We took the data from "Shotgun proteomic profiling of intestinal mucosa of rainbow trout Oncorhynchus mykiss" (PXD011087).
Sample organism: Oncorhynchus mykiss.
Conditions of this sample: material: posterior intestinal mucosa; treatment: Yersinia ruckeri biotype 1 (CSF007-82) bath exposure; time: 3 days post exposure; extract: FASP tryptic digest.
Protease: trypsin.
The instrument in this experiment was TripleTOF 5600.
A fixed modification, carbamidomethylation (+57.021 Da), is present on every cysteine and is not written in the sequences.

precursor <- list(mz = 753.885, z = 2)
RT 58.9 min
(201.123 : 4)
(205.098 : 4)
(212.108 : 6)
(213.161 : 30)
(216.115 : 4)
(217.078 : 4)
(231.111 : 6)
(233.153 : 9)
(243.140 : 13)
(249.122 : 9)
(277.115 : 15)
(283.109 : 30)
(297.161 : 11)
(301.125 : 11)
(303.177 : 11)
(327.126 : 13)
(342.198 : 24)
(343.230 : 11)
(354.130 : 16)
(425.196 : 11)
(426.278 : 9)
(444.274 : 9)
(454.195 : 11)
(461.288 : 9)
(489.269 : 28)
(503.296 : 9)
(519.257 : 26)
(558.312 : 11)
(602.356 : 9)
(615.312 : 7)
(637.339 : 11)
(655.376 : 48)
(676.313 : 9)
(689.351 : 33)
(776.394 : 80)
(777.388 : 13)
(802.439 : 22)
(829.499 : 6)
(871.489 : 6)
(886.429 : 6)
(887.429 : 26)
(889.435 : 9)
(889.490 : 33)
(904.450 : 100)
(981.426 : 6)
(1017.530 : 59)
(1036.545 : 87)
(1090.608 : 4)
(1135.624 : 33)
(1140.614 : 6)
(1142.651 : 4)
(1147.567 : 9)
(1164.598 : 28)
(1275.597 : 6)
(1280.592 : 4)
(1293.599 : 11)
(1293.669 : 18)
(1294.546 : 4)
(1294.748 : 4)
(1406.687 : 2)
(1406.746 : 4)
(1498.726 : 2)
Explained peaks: y3+ +PVK at 343.230 | y4+ +T at 444.274 | y5+ +N at 558.312 | y6+ +P at 655.376 | y7+ +F at 802.439 | y8+ +S at 889.490 | y9+ +F at 1036.545 | y10+ +V at 1135.624 | y13++ +GNA at 689.351 | y4-H2O+ at 426.278 | b3-H2O+ at 283.109 | b5-NH3+ at 454.195
Matches:
* EGNAVFSFPNTPVK - 99%
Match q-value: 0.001; Protein match: Sulfide:quinone oxidoreductase, mitochondrial (A0A8C7S153); Protein positions: 191-204; Order not shown by the fragments: G2-A4, P12-K14